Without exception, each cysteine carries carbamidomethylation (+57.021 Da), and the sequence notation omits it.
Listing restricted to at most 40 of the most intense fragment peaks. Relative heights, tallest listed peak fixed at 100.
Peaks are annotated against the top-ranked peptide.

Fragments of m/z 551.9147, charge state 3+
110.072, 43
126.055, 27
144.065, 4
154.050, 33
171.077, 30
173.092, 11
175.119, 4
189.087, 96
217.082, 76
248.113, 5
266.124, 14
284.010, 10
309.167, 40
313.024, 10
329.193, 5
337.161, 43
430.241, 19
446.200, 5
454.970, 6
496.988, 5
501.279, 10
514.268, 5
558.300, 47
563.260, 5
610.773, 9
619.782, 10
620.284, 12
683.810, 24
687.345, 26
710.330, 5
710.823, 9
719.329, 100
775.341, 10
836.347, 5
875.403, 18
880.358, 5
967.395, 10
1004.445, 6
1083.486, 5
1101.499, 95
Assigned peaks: 173.092 y2 +PG, 329.193 y3 +R, 430.241 y4 +T, 501.279 y5 +A, 558.300 y6 +G, 687.345 y7 +E, 875.403 y9 +GM, 1004.445 y10 +E, 1101.499 y11 +P, 619.782 y12^2+ +H, 683.810 y14^2+ +GA, 719.329 y15^2+ +A, 217.082 b2 +SE, 836.347 b9, 967.395 b10 +M, 1083.486 y11-H2O, 610.773 y12-H2O^2+, 710.330 y15-H2O^2+, 710.823 y15-NH3^2+, 775.341 y16-NH3^2+, 189.087 a2, 266.124 internal GAH, 337.161 internal AGAH, 110.072 immonium H, 620.284 y12^2+ isotope
Plausible peptides:
#1 SEAGAHPEGMEGATRPG - 0.99
Modifications: none
Theoretical neutral mass: 1652.7213 Da
Share of listed intensity explained: 78%
Bond coverage: 13 of 16
Source protein: S-geranylgeranyl-glutathione receptor P2RY8 (P2RY8, Q86VZ1)
Organism: Homo sapiens
Neutral mass: 1652.722 Da

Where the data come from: The sample comes from Homo sapiens. Peptides were fragmented with HCD.